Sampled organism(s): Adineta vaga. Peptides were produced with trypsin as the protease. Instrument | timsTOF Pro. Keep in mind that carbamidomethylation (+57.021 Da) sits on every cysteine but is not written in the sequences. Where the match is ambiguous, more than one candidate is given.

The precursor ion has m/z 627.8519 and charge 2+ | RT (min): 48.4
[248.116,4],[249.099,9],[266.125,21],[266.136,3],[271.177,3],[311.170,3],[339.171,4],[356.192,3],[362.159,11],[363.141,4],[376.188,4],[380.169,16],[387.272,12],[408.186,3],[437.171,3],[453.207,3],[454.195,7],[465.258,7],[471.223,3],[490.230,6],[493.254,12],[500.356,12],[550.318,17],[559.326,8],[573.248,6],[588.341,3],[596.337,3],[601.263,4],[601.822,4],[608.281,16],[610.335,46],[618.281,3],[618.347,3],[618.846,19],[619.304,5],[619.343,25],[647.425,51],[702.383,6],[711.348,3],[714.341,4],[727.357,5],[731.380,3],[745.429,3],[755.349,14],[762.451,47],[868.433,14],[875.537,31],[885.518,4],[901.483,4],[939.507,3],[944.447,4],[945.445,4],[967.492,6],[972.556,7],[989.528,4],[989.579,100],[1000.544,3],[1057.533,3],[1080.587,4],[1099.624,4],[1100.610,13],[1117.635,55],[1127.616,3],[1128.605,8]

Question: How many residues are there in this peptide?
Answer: A total of 10 residues.

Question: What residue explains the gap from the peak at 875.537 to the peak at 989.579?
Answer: The observed gap, 114.042, agrees with the residue mass of asparagine (N), 114.043.

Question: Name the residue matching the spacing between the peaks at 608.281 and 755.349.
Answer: The interval measures 147.068 and matches phenylalanine (F), residue mass 147.068.

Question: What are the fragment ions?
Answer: y8+ 989.579; y9+ 1117.635; y5+ 647.425; y6+ 762.451; y7+ 875.537; p-NH3++ 619.343; b2+ 266.125; p-H2O++ 618.846; y9-H2O++ 550.318; b3+ 380.169; b5+ 608.281; b7+ 868.433; b6+ 755.349; y9-NH3+ 1100.610; y3+ 387.272; y4+ 500.356; b4+ 493.254; b3-H2O+ 362.159; b2-NH3+ 249.099; y9++ 559.326; a4+ 465.258; y8-NH3+ 972.556; NIDF internal 490.230; a6+ 727.357; b3-NH3+ 363.141; b2-H2O+ 248.116; IDF internal 376.188; y9-H2O+ 1099.624; b9+ 1080.587; QNID internal 471.223; y6-NH3+ 745.429; y2-NH3+ 271.177; QNI internal 356.192

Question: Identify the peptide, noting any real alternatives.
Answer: HQNIDFIVIR
Match confidence: 0.99

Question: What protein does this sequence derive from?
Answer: Isocitrate dehydrogenase [NAD] subunit, mitochondrial (EDS130_LOCUS2880, A0A813Q5T1, Adineta ricciae), residues 150 to 159.